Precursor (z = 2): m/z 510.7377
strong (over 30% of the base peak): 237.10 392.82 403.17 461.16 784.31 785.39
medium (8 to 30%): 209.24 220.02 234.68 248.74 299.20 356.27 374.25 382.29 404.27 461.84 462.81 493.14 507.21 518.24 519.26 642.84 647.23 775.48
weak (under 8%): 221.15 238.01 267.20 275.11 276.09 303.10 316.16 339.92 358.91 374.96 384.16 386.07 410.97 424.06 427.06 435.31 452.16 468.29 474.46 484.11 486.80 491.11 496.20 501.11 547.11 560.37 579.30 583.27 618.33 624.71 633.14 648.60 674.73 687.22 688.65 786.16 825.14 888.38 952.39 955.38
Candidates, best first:
#1 VHHEDPMR (99%)
Mods: none
Calculated monoisotopic mass: 1019.4607 Da
Mass error: +0.1 ppm
Matched intensity: 56%
Cleavages seen: 5 of 7
Protein match: Pre-mRNA-splicing factor SLU7-B (SMP2, O23174)
Position in protein: 525-532
Observed mass: 1019.461 Da
Order not fixed by the main ion series: P6-R8
Annotated peaks:
209.24 → a2
237.10 → b2
356.27 → b3-H2O
374.25 → b3
392.82 → y6++
403.17 → y3
404.27 → y3 iso1
461.16 → y7++
518.24 → y4
519.26 → y4 iso1
618.33 → b5
647.23 → y5
784.31 → y6
785.39 → y6 iso1

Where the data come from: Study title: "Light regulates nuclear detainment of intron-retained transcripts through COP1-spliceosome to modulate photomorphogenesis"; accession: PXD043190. Sample source (organism): Arabidopsis thaliana. Recorded for this sample: genotype: DCS5 overexpression (YFP tag); treatment: immunoprecipitation bait DCS5 (YFP tag). Proteins were cut into peptides with trypsin. MS2 spectra: HCD, acquired on Orbitrap Fusion. Expect fragment mass errors of up to 0.5 m/z.